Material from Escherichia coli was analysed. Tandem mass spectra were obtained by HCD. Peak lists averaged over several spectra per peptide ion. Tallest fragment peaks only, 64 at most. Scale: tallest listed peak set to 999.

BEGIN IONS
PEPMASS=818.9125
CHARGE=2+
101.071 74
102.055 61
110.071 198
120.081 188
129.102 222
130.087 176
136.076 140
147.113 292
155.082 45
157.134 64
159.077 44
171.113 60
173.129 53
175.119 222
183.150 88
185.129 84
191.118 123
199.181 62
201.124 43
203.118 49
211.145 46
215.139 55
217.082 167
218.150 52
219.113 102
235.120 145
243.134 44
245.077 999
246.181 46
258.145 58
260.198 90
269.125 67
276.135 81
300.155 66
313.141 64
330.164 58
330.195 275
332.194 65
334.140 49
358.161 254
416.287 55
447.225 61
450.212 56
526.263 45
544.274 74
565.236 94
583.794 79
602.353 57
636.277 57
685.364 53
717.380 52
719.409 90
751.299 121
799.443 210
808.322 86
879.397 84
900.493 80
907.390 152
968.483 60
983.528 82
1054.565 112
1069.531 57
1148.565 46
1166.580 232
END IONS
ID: N(deam)EIIPTGGHDADGVLK
Conf.: confident, 99%
Competing matches: none in contention
Mods: deamidation on N1 | Matched intensity: 51% | Cleavages seen: 10 of 15 | From protein: 3-ketoacyl-CoA thiolase FadA (fadA, P21151) | Position in protein: 187-202 | Taxon: Escherichia coli
Interpreted peaks: 245.077 is b2; 147.113 is y1; 358.161 is b3; 1166.580 is y12; 129.102 is y1-H2O; 110.071 is immonium H; 130.087 is y1-NH3; 217.082 is a2; 565.236 is int(PTGGHD); 260.198 is y2; 183.150 is int(IP-CO); 583.794 is y12²⁺; 102.055 is immonium E; 447.225 is y9-H2O²⁺; 968.483 is y10; 330.164 is a3; 602.353 is y6; 1069.531 is y11; 450.212 is int(PTGGH); 215.139 is int(EI-CO); 416.287 is y4; 717.380 is y7; 1148.565 is y12-H2O; 211.145 is int(IP); 526.263 is y11-H2O²⁺; 159.077 is int(TG); 243.134 is int(EI)